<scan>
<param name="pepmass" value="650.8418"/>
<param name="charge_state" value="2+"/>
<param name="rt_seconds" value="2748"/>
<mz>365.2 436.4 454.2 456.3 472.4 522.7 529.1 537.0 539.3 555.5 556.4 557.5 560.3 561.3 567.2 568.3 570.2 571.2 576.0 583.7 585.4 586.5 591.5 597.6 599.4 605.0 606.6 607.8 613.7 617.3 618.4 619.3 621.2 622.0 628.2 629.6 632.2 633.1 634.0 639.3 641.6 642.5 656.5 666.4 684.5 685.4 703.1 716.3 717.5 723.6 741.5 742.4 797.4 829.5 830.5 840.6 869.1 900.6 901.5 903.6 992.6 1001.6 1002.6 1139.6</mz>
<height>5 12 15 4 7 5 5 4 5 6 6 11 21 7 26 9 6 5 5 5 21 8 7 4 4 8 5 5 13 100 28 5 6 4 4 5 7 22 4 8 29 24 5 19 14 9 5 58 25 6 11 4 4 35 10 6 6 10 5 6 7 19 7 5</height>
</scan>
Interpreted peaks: y6 = 560.3 | y7 +G = 617.3 | y8 +V = 716.3 | y9 +I = 829.5 | y10 +A = 900.6 | y11 +T = 1001.6 | b5 = 472.4 | b6 +I = 585.4 | b7 +V = 684.5 | b8 +G = 741.5 | y7-H2O = 599.4 | b5-H2O = 454.2 | b7-H2O = 666.4 | b8-H2O = 723.6 | b11-H2O = 992.6 | a6 = 557.5 | y6 iso1 = 561.3 | y7 iso1 = 618.4 | y8 iso1 = 717.5 | b8 iso1 = 742.4 | y9 iso1 = 830.5 | y10 iso1 = 901.5 | y11 iso1 = 1002.6
Putative peptide: EGITAIVGPN[+0.9840]GSGK, 90%
Calculated mass: 1299.6670 Da | Mass error: +1.5 ppm | Matched intensity: 58% | Bond coverage: 6 of 13 | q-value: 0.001 | Organism: Clostridioides difficile | Precursor neutral mass: 1299.669 Da | Order not shown by the fragments: E1-I3, P9-K14

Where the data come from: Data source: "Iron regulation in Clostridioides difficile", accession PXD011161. The sample was prepared from Clostridioides difficile 050-P50-2011. Sample conditions: material: cells (cytoplasmic proteome); genotype: wild type; treatment: high iron; dose: 15 µM iron; time: exponential growth phase; medium: Clostridium difficile minimal medium (CDMM). The sample was digested using trypsin. The mass spectrometer used was LTQ Orbitrap Elite, with CID as the fragmentation method. Fragment masses are of low resolution, good to about 0.5 m/z.